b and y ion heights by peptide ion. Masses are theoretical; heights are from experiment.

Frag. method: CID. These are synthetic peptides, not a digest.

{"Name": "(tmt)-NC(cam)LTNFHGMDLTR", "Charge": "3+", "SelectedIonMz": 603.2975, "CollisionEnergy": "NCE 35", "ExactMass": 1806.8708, "MZ": [692.340,979.487,558.777,710.321,829.398,832.418,389.251,415.203,587.287,504.278,635.318,718.376,617.328,488.737,766.863,817.387,652.807,976.467,732.840,1090.510,175.119,344.213,276.167,596.282], "abundance": [999,340,310,310,310,310,280,280,250,190,130,120,100,70,60,60,50,50,30,30,20,20,10,10], "ann": ["y6","b6","b7^2","b10^2","y7","b5","y3","y7^2","b8^2","y4","y5","b4","b3","y8^2","b11^2","b12^2","b9^2","y8","y12^2","y9","y1","b1","y2","y10^2"]}

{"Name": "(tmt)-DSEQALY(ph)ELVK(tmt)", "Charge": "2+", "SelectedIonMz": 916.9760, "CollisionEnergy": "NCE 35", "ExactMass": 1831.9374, "MZ": [376.276,1457.676,873.452,689.330,760.367,1144.622,561.272,1488.755,345.197,1245.524,1358.608,960.500,1073.584,475.344,588.428,717.471,432.229,1272.680,1116.481,744.881,701.365,1401.723,572.814,636.844], "abundance": [999,579,529,450,450,420,390,320,280,280,270,260,250,240,240,150,130,130,110,70,60,40,30,20], "ann": ["y1","b10","b6","b4","b5","y7","b3","y10","b1","b8","b9","y5","y6","y2","y3","y4","b2","y8","b7","y10^2","y9^2","y9","y7^2","y8^2"]}

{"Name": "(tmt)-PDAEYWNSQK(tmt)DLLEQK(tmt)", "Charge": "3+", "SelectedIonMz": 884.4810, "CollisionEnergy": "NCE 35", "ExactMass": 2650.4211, "MZ": [1105.515,896.949,1074.554,442.250,773.964,859.545,1005.557,1010.033,953.491,642.330,746.461,504.334,830.985,839.435,633.377,805.393,974.572,1138.584,924.025,1070.078,376.276,666.419,730.448,991.472,487.790,1163.110,1192.547,513.287,1792.891,1320.606,1331.830,1546.921,430.276], "abundance": [999,749,579,519,500,500,320,320,290,230,220,210,200,180,170,170,160,160,140,120,110,100,90,90,80,50,40,30,30,20,20,20,10], "ann": ["b7","b11^2","b14^2","b2","y9^2","y5","y12^2","b13^2","b12^2","b4","y4","y2","y10^2","b10^2","y3","b5","y6","b15^2","y11^2","y13^2","y1","y7^2","y8^2","b6","y6^2","y15^2","b8","b3","b11","b9","y7","y9","y5^2"]}

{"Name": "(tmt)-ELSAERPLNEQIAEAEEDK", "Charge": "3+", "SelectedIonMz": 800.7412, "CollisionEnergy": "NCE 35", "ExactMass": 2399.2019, "MZ": [905.481,1127.555,1005.521,748.899,1070.042,840.960,940.999,684.870,805.441,591.262,759.409,791.342,391.182,620.348,1021.505,262.140,359.213,472.297,720.305,821.408,458.258,559.329,743.357,904.426,921.447,1032.484,520.225,630.366,1012.562,915.510,1485.707,563.327,964.963,516.746,1161.527,1368.732,1496.791,360.656,638.289,885.929,1239.689,1609.875], "abundance": [999,669,659,649,599,509,450,210,200,190,150,150,140,110,110,80,70,70,70,70,60,60,60,60,60,60,50,50,50,40,40,30,30,20,20,20,20,10,10,10,10,10], "ann": ["b14^2","b18^2","b16^2","b11^2","b17^2","b13^2","b15^2","b10^2","b12^2","y5","b5","y7","y3","b9^2","y18^2","y2","b1","b2","y6","y14^2","b6^2","b3","y13^2","y8","y16^2","y9","y4","b4","b7","b6","y13","b8^2","y17^2","y9^2","y10","b10","b11","y6^2","y11^2","y15^2","b9","b12"]}